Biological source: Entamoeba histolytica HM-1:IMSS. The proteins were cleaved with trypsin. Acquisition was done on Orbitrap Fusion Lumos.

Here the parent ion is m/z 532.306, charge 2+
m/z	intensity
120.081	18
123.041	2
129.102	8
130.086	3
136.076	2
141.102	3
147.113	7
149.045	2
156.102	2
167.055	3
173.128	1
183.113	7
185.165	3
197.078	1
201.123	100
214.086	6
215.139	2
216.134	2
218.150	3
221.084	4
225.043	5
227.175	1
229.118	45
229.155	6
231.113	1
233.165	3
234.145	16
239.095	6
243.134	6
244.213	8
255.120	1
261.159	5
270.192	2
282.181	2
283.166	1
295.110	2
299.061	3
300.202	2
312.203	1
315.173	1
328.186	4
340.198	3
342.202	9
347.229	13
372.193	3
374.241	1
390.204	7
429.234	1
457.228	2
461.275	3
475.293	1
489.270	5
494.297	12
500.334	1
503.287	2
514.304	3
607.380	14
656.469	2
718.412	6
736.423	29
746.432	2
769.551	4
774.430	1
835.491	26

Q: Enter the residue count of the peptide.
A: It has 9 residues.

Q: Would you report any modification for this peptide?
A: No, there is none to report.

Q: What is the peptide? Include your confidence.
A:
  DLVELFLSK (confident)

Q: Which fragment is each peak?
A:
201.123	a2
229.118	b2
736.423	y6
835.491	y7
120.081	imm(F)
234.145	y2
607.380	y5
347.229	y3
494.297	y4
342.202	LVE internal
129.102	y1-H2O
147.113	y1
390.204	ELF internal
718.412	y6-H2O
243.134	EL internal
489.270	VELF internal
261.159	LF internal
328.186	b3
130.086	y1-NH3
461.275	LFLS internal
372.193	ELF-H2O internal
233.165	LF-CO internal
215.139	EL-CO internal
503.287	ELFL internal
216.134	y2-H2O
457.228	b4
429.234	a4
374.241	LFL internal

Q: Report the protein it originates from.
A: Ankyrin repeat protein, putative (EHI_134800, C4M029), residues 136 to 144.

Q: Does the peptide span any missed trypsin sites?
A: None were missed.

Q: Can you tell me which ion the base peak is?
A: The peak at m/z 201.123 belongs to a2, i.e. the first 2 residues (DL), charge 1+, minus CO.